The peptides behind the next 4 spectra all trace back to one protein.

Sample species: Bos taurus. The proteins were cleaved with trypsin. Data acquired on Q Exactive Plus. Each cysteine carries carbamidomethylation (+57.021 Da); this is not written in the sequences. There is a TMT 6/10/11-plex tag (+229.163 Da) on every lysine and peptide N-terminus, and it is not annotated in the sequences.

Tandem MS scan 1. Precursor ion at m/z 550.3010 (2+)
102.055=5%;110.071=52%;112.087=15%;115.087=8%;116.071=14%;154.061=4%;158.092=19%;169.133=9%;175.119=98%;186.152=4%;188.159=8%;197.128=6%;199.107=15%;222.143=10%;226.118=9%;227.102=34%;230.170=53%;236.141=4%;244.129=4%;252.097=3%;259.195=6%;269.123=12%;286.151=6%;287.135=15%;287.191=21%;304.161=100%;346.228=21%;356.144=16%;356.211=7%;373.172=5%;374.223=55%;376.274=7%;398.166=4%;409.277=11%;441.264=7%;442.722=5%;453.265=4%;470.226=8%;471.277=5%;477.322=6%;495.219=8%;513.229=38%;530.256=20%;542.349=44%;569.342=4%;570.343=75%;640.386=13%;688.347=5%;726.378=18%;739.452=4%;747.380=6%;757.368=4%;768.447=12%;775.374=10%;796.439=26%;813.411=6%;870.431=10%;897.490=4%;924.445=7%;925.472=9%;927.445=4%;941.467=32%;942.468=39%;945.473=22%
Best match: GSPVPEER [0.99]
Fragment ions: 304.161: y_2+, 175.119: y_1+, 570.343: b_4+, 374.223: b_2+, 230.170: cleaved tag, 542.349: a_4+, 513.229: y_4-NH3+, 227.102: int(PE), 796.439: b_6+, 287.191: b_1+, 346.228: a_2+, 530.256: y_4+, 158.092: y_1-NH3+, 726.378: y_6+, 356.144: int(PEE), 199.107: int(PE-CO), 112.087: R-NH3 immonium, 287.135: y_2-NH3+, 768.447: a_6+, 169.133: int(PV-CO), 356.211: b_2-H2O+, 259.195: a_1+, 197.128: int(PV), 286.151: y_2-H2O+, 813.411: y_7+, 471.277: b_3+, 102.055: E immonium, 453.265: b_3-H2O+
Likely interfering peptide: EGSQGSHVYTK, charge 3, m/z 550.97; its peaks: 376.274: y_1+, 477.322: y_2+, 640.386: y_3+, 688.347: b_5+, 739.452: y_4+, 775.374: b_6+

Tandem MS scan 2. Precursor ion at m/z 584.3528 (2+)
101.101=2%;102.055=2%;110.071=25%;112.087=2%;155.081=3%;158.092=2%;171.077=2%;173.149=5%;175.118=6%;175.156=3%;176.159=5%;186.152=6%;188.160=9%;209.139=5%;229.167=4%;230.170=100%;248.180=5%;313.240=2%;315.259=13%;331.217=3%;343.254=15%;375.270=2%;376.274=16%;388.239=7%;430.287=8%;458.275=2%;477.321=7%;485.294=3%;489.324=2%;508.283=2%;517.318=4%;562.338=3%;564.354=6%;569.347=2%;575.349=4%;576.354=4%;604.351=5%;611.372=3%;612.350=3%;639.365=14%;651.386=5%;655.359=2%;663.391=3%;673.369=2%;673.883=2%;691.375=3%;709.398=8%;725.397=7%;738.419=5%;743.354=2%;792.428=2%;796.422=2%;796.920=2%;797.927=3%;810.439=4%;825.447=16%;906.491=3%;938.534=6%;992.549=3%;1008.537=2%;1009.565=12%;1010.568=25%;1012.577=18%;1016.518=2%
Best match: LSSSSTK [0.99]
Fragment ions: 230.170: cleaved tag, 825.447: y_6+, 376.274: y_1+, 343.254: b_1+, 315.259: a_1+, 430.287: b_2+, 477.321: y_2+, 564.354: y_3+, 738.419: y_5+, 651.386: y_4+, 604.351: b_4+, 517.318: b_3+, 576.354: a_4+, 575.349: prec-H2O++, 691.375: b_5+, 489.324: a_3+, 792.428: b_6+, 673.369: b_5-H2O+

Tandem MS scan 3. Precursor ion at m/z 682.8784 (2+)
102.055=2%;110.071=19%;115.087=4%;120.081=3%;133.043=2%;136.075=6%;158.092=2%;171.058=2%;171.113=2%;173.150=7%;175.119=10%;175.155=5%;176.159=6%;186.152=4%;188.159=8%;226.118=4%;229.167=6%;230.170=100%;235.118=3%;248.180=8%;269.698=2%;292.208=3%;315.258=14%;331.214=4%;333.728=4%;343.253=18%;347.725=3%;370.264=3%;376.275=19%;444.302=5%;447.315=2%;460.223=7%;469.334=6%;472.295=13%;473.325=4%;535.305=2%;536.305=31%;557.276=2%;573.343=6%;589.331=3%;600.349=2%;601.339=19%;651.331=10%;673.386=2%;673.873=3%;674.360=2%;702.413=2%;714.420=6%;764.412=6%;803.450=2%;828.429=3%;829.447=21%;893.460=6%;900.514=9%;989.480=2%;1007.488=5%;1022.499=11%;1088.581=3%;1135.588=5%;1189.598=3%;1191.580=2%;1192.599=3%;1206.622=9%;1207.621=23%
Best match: IEEIDCK [0.99]
Fragment ions: 230.170: cleaved tag, 536.305: y_2+, 829.447: b_5+, 376.275: y_1+, 601.339: b_3+, 343.253: b_1+, 315.258: a_1+, 472.295: b_2+, 1022.499: y_6+, 651.331: y_3+, 764.412: y_4+, 573.343: a_3+, 714.420: b_4+, 893.460: y_5+, 444.302: a_2+, 673.873: prec-H2O++, 989.480: b_6+, 102.055: E immonium, 674.360: prec-NH3++, 133.043: C(cam) immonium

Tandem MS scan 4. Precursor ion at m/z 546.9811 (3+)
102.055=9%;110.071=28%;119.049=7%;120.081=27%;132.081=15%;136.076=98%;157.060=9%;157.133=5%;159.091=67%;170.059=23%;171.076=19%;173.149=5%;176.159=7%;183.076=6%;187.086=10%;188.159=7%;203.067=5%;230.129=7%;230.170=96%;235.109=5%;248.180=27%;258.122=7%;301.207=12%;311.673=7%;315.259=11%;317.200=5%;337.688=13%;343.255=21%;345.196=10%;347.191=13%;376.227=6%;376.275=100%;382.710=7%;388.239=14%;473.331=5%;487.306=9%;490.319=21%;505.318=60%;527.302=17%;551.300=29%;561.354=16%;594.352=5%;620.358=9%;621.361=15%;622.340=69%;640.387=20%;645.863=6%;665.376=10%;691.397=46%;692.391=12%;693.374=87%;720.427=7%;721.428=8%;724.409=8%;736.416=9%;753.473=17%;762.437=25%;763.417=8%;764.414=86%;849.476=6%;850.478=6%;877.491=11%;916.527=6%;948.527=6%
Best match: SAYAAALAWEK [0.99]
Fragment ions: 376.275: y_1+, 136.076: Y immonium, 230.170: cleaved tag, 693.374: b_5+, 764.414: b_6+, 622.340: b_4+, 159.091: W immonium, 505.318: y_2+, 691.397: y_3+, 551.300: b_3+, 762.437: y_4+, 388.239: b_2+, 337.688: y_3-NH3++, 877.491: b_7+, 736.416: a_6+, 487.306: y_2-H2O+, 102.055: E immonium, 258.122: int(AW), 230.129: int(AW-CO), 948.527: b_8+, 317.200: b_1+, 235.109: int(AY)

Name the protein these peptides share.
Complement component C6 (C6, Q29RU4).

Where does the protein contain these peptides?
IEEIDCK (135-141), SAYAAALAWEK (449-459), GSPVPEER (460-467), LSSSSTK (852-858).

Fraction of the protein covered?
4%, that is 33 of 932 residues.